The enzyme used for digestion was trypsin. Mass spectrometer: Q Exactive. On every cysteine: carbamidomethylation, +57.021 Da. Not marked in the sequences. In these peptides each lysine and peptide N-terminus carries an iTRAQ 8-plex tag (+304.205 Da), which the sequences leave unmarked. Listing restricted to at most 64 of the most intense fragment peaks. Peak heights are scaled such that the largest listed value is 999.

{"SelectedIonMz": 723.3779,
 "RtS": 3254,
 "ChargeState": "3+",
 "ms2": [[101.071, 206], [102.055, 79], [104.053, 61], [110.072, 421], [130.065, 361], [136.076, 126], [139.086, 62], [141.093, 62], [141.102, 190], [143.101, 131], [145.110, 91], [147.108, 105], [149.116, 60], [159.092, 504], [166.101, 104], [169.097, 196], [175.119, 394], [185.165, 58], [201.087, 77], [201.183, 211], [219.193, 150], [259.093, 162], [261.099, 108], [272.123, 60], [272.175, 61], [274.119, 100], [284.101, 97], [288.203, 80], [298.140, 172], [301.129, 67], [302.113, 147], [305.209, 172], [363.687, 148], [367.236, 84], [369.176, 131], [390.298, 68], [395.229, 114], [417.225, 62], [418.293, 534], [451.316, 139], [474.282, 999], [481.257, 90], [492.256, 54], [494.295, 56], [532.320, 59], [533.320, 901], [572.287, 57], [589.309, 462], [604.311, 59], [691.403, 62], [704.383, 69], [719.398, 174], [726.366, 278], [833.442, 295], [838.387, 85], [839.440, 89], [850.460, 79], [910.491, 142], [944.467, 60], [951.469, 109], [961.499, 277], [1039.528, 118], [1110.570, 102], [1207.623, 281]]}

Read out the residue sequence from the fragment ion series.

Given a precursor m/z of 723.3779 and a charge of 3+, the neutral mass equals 2167.112 Da.

y series from the C-terminal end, starting value H2O + H+ (19.018):
y1 175.119: +156.101 = R
y2 288.203: +113.084 = L/I
y3 474.282: +186.079 = W
y4 589.309: +115.027 = possibly D
y5 726.366: +137.057 = H
y6 839.440: +113.074 = L/I
y7 910.491: +71.051 = A
y8 1039.528: +129.037 = E
y9 1110.570: +71.042 = A
y10 1207.623: +97.053 = P
Gap from the last y ion to MH+: 960.50 = a gap that this step does not resolve

b ladder from the N-terminus, baseline proton = 1.007:
b1 418.293: +417.286 = L/I with the terminal +304.21
b(n) 833.442: +415.149 = a gap that this step does not resolve
b(n) 961.499: +128.057 = Q

Combined: L[415.149 Da]QPAEALH[115.027 Da]WLR. These steps give only the mass of each gap. I and L are not distinguished.

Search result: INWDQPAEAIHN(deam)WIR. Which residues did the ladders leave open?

Gap 415.149 -> NWD (415.149)
Gap 115.027 -> N(deam) (115.027)
Peptide mass: 2167.112 Da (calculated).

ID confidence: confident
Annotation:
mz,ion
175.119,y1
288.203,y2
474.282,y3
589.309,y4
726.366,y5
363.687,y5++
839.440,y6
910.491,y7
1039.528,y8
1110.570,y9
1207.623,y10
604.311,y10++
418.293,b1
833.442,b4
961.499,b5
572.287,y4-NH3
944.467,b5-NH3
390.298,a1
141.102,internal PA-CO
169.097,internal PA
201.087,internal AE
272.123,internal AEA
274.119,internal WD-CO
298.140,internal PAE
301.129,internal NW
302.113,internal WD
369.176,internal PAEA
101.071,imm(Q)
102.055,imm(E)
110.072,imm(H)
159.092,imm(W)